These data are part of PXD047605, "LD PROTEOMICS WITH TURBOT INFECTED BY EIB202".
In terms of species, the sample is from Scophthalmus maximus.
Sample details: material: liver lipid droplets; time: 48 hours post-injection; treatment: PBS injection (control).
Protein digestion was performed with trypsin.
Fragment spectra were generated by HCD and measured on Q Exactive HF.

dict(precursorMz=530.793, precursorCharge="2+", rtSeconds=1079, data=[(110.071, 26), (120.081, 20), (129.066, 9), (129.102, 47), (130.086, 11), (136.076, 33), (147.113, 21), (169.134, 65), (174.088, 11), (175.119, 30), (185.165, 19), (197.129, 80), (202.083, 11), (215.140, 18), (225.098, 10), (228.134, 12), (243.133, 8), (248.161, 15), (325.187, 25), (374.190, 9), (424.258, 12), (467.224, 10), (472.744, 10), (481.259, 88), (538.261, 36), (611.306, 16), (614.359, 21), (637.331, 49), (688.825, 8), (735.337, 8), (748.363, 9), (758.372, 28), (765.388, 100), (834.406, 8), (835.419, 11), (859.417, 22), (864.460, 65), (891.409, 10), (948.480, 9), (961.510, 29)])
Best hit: VPVQVAYER
Confidence in the match: near certain, 99%
PTMs: none | Elemental formula: C48H77N13O14 | Calculated mass: 1059.5713 Da | Bond coverage: 7 of 8 | Observed mass: 1059.571 Da | Residues whose order the peaks leave open: Y7-E8
Labelled peaks:
136.076: imm(Y)
169.134: a2
175.119: y1
197.129: b2
228.134: int. VQ
325.187: int. PVQ
374.190: y6-H2O++
424.258: b4
467.224: y3
472.744: y8-NH3++
481.259: y8++
538.261: y4
637.331: y5
748.363: y6-NH3
765.388: y6
864.460: y7
961.510: y8